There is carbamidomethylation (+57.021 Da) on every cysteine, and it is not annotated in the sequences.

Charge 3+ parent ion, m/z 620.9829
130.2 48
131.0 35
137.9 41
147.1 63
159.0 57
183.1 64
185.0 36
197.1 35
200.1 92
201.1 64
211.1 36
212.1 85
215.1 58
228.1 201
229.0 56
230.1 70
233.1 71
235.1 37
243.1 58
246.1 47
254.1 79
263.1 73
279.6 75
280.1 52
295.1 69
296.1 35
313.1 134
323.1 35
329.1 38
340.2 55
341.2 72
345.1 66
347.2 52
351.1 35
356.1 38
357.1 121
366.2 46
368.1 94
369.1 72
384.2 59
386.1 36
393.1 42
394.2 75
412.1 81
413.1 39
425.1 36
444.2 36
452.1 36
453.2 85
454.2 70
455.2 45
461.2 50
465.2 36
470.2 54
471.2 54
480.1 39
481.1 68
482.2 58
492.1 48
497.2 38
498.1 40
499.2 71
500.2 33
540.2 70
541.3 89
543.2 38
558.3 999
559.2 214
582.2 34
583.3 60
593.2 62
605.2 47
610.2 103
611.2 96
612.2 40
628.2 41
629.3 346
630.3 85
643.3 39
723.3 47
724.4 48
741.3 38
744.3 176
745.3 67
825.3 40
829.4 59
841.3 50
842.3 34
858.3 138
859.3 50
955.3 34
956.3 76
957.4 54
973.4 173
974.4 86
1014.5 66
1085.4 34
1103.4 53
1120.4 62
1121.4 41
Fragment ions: 558.3 is y5; 629.3 is y6; 228.1 is y2-H2O; 744.3 is y7; 973.4 is y9; 858.3 is y8; 610.2 is b6-H2O; 368.1 is b4-H2O; 541.3 is y5-NH3; 974.4 is y9 13C; 630.3 is y6 13C; 254.1 is b3-H2O; 499.2 is b5; 540.2 is y5-H2O; 745.3 is y7 13C; 147.1 is y1; 1120.4 is y10; 159.0 is b2; 347.2 is y3; 461.2 is y4; 859.3 is y8 13C; 723.3 is b7-H2O; 246.1 is y2; 628.2 is b6; 1121.4 is y10 13C; 329.1 is y3-H2O; 741.3 is b7; 386.1 is b4
Putative peptide: GTINLELFDNDAPNTVK
Confidence: confident
Modified residues: none
Mass error: +0.2 ppm
Intensity explained: 45%
Backbone bonds with an ion: 14 of 16
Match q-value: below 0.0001
Protein match: Peptidyl-prolyl cis-trans isomerase (Tery_0301, Q119P4)
Protein positions: 11-27
Observed mass: 1859.927 Da
Residues the ladder does not order: G1-T2, I3-N4

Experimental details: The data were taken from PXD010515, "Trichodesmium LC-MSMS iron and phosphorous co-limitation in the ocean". Taxon: Trichodesmium erythraeum IMS101. Recorded for this sample: strain: IMS101. Protease for the digest: trypsin. Instrument used: Orbitrap Fusion. Expect fragment mass errors of up to 0.5 m/z.